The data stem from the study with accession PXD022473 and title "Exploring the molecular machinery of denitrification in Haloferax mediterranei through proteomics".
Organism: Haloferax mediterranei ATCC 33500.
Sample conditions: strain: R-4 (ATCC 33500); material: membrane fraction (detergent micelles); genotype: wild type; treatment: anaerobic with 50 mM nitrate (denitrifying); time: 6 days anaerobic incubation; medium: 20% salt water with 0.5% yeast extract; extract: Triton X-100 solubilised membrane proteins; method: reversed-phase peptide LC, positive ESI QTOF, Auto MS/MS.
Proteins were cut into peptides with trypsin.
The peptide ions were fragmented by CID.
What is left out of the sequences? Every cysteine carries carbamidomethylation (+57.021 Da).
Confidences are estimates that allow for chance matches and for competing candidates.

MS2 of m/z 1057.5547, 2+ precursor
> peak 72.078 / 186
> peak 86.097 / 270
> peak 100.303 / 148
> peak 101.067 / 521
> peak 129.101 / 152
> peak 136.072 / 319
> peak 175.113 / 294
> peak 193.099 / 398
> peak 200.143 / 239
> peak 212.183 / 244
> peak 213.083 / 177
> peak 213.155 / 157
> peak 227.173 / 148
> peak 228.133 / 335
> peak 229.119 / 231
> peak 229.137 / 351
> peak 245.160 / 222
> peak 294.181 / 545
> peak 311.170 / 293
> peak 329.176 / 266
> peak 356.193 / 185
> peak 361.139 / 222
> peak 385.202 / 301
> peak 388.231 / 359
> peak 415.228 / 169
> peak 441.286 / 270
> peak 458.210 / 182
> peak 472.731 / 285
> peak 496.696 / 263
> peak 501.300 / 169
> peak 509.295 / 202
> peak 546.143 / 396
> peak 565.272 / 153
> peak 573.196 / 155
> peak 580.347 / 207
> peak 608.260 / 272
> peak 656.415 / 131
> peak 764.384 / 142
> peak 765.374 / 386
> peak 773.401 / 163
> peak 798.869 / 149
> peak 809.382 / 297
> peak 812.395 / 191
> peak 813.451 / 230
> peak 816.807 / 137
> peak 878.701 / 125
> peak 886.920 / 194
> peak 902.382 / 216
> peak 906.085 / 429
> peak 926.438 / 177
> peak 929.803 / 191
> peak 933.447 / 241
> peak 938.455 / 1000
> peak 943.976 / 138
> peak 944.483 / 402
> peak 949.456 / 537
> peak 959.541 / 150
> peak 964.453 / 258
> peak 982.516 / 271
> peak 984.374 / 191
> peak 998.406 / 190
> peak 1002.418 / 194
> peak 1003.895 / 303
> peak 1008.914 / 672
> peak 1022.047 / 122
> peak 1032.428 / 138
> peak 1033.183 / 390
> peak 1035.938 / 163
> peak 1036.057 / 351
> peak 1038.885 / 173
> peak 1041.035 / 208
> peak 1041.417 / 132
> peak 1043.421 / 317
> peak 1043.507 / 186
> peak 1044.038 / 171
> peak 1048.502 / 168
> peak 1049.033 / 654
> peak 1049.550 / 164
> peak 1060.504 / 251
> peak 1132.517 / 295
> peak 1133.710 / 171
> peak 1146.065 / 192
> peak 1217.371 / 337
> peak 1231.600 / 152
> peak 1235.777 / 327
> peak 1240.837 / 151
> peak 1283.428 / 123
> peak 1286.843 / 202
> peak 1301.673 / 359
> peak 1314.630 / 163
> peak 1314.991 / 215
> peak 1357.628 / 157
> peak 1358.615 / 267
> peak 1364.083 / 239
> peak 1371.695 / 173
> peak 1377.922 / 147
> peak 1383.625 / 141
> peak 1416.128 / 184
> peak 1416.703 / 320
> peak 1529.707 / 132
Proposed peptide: unknown